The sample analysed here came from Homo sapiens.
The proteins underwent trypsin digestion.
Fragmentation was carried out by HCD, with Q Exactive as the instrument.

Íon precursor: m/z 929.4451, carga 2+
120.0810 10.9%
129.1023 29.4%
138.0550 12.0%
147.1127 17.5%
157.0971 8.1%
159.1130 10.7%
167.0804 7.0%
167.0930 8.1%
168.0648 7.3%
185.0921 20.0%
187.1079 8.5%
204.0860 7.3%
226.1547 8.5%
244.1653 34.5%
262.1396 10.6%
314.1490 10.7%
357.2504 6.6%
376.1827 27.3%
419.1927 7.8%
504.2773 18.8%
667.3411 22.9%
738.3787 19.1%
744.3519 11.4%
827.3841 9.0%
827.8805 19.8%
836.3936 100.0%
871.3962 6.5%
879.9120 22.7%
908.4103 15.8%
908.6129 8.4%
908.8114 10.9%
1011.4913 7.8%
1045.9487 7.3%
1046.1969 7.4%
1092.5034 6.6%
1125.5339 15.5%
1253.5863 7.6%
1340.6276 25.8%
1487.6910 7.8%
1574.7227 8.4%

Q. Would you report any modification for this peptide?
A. Yes; carbamidomethylation on C9.

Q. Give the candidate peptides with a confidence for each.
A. VSPSFSQNC[Carbamidomethyl]LAYKNDK
ID confidence: 99%

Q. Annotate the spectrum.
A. [(147.1127, "y1+ +K"), (262.1396, "y2+ +D"), (376.1827, "y3+ +N"), (504.2773, "y4+ +K"), (667.3411, "y5+ +Y"), (738.3787, "y6+ +A"), (1011.4913, "y8+ +C[Carbamidomethyl]L"), (1125.5339, "y9+ +N"), (1253.5863, "y10+ +Q"), (1340.6276, "y11+ +S"), (1487.6910, "y12+ +F"), (744.3519, "y12++"), (1574.7227, "y13+ +S"), (836.3936, "y14++ +P"), (879.9120, "y15++ +S"), (187.1079, "b2+ +VS"), (129.1023, "y1-H2O+"), (827.3841, "y14-H2O++"), (827.8805, "y14-NH3++"), (871.3962, "y15-NH3++"), (159.1130, "a2+"), (157.0971, "internal SP-CO"), (167.0804, "internal SP-H2O"), (185.0921, "internal SP"), (419.1927, "internal SPSF"), (120.0810, "Imm-F")]

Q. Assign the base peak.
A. The peak at m/z 836.3936 belongs to y14++, i.e. the last 14 residues (PSFSQNCLAYKNDK), charge 2+.

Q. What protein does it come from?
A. Autotaxin (ENPP2, Q13822), residues 659 to 674.